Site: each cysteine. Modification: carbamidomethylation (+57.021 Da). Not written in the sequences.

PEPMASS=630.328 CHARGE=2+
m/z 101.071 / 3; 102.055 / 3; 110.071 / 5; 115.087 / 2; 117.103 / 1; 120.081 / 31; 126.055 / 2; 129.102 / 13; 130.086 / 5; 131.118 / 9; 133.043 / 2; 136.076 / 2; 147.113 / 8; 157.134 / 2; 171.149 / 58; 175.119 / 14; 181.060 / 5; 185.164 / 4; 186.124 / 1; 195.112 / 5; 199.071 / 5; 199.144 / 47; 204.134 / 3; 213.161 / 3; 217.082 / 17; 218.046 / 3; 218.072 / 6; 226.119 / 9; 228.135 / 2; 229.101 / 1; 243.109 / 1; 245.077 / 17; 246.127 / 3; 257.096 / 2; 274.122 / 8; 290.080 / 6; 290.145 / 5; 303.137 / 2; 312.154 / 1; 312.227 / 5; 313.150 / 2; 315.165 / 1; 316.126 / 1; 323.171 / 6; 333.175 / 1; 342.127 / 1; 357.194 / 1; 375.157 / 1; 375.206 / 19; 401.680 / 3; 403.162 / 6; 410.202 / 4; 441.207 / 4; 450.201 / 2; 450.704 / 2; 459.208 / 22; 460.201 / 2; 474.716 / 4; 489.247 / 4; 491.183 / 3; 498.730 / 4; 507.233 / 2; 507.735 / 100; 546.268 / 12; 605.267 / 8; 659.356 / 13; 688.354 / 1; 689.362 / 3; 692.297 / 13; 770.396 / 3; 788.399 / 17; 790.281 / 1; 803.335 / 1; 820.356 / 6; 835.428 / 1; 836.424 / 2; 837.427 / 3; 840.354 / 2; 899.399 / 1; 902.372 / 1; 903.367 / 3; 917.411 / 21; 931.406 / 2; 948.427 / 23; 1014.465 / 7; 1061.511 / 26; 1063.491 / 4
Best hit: VVLCELGNPMK [almost certain]
PTMs: only the fixed ones
Calculated mass: 1258.6414 Da
Share of listed intensity explained: 39%
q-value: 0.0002
Protein match: Integrin alpha-IIb (ITGA2B, P08514)
Organism: Homo sapiens
Order not fixed by the main ion series: P9-M10
Assignments: {"immonium E": 102.055, "y1-H2O+": 129.102, "y1-NH3+": 130.086, "immonium C(cam)": 133.043, "y1+": 147.113, "a2+": 171.149, "b2+": 199.144, "b3+": 312.227, "y3-H2O+": 357.194, "y3+": 375.206, "int(LCE)": 403.162, "y8++": 474.716, "y4+": 489.247, "y5+": 546.268, "y6+": 659.356, "y7-H2O+": 770.396, "y7+": 788.399, "y8-NH3+": 931.406, "y8+": 948.427, "y9+": 1061.511}

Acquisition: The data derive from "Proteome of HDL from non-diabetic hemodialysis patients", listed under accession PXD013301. organism=Homo sapiens. Recorded for this sample: material: HDL from plasma; clinical group: healthy control (potential kidney donor). Enzyme used for proteolysis: trypsin. Which instrument? Q Exactive.